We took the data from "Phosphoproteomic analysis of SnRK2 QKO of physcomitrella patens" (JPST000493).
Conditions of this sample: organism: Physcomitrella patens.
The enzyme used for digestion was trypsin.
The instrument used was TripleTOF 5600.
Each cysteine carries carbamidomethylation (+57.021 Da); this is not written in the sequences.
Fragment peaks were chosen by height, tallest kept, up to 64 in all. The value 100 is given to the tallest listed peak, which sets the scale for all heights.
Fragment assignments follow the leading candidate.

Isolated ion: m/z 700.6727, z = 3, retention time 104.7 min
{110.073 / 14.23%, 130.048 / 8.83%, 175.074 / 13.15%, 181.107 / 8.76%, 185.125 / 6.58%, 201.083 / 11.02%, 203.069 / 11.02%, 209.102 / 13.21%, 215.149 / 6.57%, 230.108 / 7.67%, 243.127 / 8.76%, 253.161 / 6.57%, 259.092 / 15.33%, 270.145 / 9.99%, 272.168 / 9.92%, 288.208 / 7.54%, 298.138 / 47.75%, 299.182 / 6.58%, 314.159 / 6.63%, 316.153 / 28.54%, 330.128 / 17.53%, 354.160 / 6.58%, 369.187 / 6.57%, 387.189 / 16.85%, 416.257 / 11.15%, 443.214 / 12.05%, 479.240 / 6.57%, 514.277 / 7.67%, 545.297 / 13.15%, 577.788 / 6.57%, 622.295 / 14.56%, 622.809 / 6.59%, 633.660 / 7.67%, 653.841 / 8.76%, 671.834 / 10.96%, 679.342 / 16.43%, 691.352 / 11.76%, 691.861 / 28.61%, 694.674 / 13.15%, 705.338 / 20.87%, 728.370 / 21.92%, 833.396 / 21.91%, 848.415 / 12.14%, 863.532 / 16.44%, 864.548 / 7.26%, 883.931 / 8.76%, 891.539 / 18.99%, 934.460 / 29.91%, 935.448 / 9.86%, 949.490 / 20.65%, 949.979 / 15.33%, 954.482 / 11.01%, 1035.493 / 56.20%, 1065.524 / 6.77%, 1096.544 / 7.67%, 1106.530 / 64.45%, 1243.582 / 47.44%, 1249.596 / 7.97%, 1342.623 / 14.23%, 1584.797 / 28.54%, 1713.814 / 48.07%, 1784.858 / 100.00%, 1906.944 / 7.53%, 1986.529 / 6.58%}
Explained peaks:
288.21  y2+ +LR
416.26  y3+ +Q
545.30  y4+ +E
705.34  y5+ +C
833.40  y6+ +Q
934.46  y7+ +T
1035.49  y8+ +T
1106.53  y9+ +A
1243.58  y10+ +H
622.30  y10++
671.83  y11++ +V
728.37  y12++ +L
1584.80  y13+ +E
1713.81  y14+ +E
1784.86  y15+ +A
949.49  y16++ +L
203.07  b2+ +DS
316.15  b3+ +L
387.19  b4+ +A
1065.52  b10+
848.42  y14-H2O++
883.93  y15-H2O++
298.14  b3-H2O+
1249.60  b12-H2O+
175.07  a2+
694.67  precursor-H2O+++
259.09  internal EE
330.13  internal AEE
443.21  internal LAEE
110.07  H immonium
Proposed peptides:
- DSLAEELVHATTQCEQLR: very high, 99%
PTMs: only the fixed ones
Calculated monoisotopic mass: 2098.9953 Da
Precursor mass error: +0.4 ppm
Precursor neutral mass: 2098.996 Da